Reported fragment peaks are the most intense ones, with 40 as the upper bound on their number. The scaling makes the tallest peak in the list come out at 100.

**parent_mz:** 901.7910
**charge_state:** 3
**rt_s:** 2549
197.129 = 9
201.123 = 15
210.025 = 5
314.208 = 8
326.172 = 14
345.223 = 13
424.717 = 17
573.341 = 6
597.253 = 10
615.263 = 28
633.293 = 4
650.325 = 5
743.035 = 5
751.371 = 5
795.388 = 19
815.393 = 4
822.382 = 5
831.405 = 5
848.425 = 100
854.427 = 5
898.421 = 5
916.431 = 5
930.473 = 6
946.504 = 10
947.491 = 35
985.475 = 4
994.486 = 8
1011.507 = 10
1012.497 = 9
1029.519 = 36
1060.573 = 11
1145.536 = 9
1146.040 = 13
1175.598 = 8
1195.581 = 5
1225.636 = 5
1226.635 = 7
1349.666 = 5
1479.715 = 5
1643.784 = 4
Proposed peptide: TKVENGEGTIPVESSDIVPTW(+3.99)DGIR
Match probability: 0.85
Elemental formula: C116H187N31O43 | Source protein: Double-stranded RNA-specific adenosine deaminase (ADAR, P55265) | Taxon: Homo sapiens | Measured neutral mass: 2702.351 Da
Peak labels: 345.22: y3, 650.33: y5, 751.37: y6, 848.43: y7, 424.72: y7++, 947.49: y8, 1060.57: y9, 1175.60: y10, 1349.67: y12, 815.39: b8, 916.43: b9, 1029.52: b10, 1225.64: b12, 1643.78: b16, 822.38: b16++, 633.29: y5-NH3, 831.41: y7-NH3, 930.47: y8-NH3, 898.42: b9-H2O, 1011.51: b10-H2O, 1012.50: b10-NH3, 197.13: internal PV, 326.17: internal PVE, 615.26: internal PVESSD, 1226.64: b12 13C

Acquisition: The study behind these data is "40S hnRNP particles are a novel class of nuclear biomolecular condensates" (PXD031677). The biological source of the sample is Homo sapiens. The digesting enzyme was trypsin.